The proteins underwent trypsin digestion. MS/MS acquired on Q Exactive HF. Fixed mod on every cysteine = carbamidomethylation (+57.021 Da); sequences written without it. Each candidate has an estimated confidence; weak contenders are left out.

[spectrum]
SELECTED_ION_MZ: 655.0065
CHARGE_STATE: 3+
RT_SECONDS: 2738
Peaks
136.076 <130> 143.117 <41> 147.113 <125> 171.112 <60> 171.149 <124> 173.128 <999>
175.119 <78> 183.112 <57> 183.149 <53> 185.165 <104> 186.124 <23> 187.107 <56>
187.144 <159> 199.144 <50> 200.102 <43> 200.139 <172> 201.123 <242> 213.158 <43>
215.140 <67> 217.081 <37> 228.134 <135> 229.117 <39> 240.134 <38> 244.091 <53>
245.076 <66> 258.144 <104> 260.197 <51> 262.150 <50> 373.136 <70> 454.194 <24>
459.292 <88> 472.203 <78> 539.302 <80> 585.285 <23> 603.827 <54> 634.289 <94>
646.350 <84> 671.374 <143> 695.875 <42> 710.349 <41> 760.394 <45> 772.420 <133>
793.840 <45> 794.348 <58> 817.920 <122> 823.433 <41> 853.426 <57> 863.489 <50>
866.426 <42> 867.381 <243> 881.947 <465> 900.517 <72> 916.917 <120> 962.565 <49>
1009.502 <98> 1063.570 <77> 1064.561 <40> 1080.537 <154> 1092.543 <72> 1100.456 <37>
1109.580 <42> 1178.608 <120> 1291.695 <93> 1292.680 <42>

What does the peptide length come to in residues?
Length: 19 residues.

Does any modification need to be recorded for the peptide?
Negative.

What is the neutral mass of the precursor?
Neutral mass: 1961.998 Da; formula: (m/z − 1.00728) × 3.

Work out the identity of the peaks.
imm Y at 136.076; LG-CO internal at 143.117; y1 at 147.113; LG internal at 171.112; a2 at 173.128; b2-H2O at 183.112; VI-CO internal at 185.165; GAA internal at 200.102; b2 at 201.123; VI internal at 213.158; DE-CO internal at 217.081; EV internal at 229.117; b3-H2O at 240.134; GAD internal at 244.091; DE internal at 245.076; b3 at 258.144; y2 at 260.197; GADE internal at 373.136; y5 at 459.292; y12(2+) at 646.350; y7 at 671.374; y13(2+) at 695.875; y14(2+) at 760.394; y8 at 772.420; y15(2+) at 817.920; y16(2+) at 853.426; y17(2+) at 881.947; y9 at 900.517; y10 at 1063.570; y11 at 1178.608; y12 at 1291.695

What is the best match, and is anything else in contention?
SLGADEVIDYKTPDGAALK
Conf.: firm
Lower-ranked matches: nothing close

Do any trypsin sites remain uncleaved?
1, C-terminal to K11.

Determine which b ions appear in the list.
b2 and b3.

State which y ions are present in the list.
y1, y2, y5, y7, y8, y9, y10, y11, y12, y13, y14, y15, y16 and y17.

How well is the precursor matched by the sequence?
m/z (calc) = 655.0055; error = +1.6 ppm.